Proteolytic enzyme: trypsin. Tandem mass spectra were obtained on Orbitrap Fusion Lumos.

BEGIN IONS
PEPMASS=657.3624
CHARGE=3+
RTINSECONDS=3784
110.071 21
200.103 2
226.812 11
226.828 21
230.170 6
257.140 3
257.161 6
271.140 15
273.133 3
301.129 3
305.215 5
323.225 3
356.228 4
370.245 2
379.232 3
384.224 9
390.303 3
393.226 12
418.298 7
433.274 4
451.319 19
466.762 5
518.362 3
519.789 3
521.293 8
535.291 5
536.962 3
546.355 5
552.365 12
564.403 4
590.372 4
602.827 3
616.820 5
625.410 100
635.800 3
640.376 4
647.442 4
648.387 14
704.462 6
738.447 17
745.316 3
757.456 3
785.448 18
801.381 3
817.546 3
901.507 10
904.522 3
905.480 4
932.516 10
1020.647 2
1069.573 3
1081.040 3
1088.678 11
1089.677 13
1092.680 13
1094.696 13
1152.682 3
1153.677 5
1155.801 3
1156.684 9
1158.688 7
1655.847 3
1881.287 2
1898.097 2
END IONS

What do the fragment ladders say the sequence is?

With a charge of 3+, the precursor at m/z 657.3624 amounts to 1969.065 Da as a neutral molecule.

With water plus a proton (19.018) as the starting point, the y ladder from the C-terminus reads:
y1 451.319: +432.301 = K(+304.21)
y2 552.365: +101.046 = T
y3 738.447: +186.082 = W
y4 901.507: +163.060 = Y
Taking the last y ion from MH+ leaves 1068.57 = unidentified residues

Stepping through the b ions from the N-terminus, beginning from a proton (1.007):
b1 418.298: +417.291 = L/I with the terminal +304.21
b3 648.387: +230.089 = a gap that fits E + T, or M + V (order open)
b4 785.448: +137.061 = H
b5 932.516: +147.068 = F
b6 1069.573: +137.057 = H

These steps get as far as [+304.2071]-L[gap 230.089]HFHYWTK[+304.2071], leaving the gaps open. L is written for L/I.

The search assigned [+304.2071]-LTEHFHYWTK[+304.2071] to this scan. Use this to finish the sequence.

230.089 Da is TE, whose residues add up to 230.090.
The peptide's calculated mass is 1969.071 Da.

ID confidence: very high
Fragment matches: 110.071 = imm(H), 305.215 = whole tag, 384.224 = b4-H2O++, 390.303 = a1, 393.226 = b4++, 418.298 = b1, 451.319 = y1, 466.762 = b5++, 519.789 = y5++, 535.291 = b6++, 552.365 = y2, 616.820 = b7++, 648.387 = b3, 738.447 = y3, 757.456 = a4, 785.448 = b4, 901.507 = y4, 904.522 = a5, 932.516 = b5, 1069.573 = b6